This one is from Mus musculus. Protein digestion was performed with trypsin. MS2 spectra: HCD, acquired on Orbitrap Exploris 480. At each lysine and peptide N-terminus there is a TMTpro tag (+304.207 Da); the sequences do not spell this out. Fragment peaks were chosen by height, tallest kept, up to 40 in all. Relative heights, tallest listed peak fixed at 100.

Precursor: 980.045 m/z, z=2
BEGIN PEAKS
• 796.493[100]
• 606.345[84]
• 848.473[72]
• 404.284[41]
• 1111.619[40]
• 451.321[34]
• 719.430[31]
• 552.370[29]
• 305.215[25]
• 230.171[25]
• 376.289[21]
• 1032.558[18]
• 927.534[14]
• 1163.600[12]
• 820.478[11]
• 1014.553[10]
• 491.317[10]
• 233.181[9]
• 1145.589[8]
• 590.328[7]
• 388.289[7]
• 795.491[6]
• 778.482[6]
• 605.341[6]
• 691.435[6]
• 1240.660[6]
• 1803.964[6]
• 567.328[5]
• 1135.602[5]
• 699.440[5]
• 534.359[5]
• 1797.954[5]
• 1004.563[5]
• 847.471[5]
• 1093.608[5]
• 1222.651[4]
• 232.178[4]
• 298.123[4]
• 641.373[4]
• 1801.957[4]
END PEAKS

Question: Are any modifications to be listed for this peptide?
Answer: No.

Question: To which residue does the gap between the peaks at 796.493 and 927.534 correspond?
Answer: The gap equals 131.041 and corresponds to methionine (M), which has a residue mass of 131.040.

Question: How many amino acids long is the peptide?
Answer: Its length is 12 residues.

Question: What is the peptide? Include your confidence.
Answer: VSDIEPSMPFTK, probability 0.99

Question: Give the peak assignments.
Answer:
- tag ion, 305.215
- a(1), 376.289
- b(1), 404.284
- y(1), 451.321
- b(2), 491.317
- y(2)-H2O, 534.359
- y(2), 552.370
- b(3), 606.345
- a(4), 691.435
- y(3), 699.440
- b(4), 719.430
- y(4)-H2O, 778.482
- y(4), 796.493
- a(5), 820.478
- b(5), 848.473
- y(5), 927.534
- a(7), 1004.563
- b(7), 1032.558
- y(7)-H2O, 1093.608
- y(7), 1111.619
- a(8), 1135.602
- b(8)-H2O, 1145.589
- b(8), 1163.600
- y(8)-H2O, 1222.651
- y(8), 1240.660

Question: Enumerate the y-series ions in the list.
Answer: y1, y2, y3, y4, y5, y7 and y8.

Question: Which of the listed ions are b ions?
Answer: b1, b2, b3, b4, b5, b7 and b8.

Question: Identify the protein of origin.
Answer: Presequence protease, mitochondrial (Pitrm1, Q8K411), residues 562 to 573.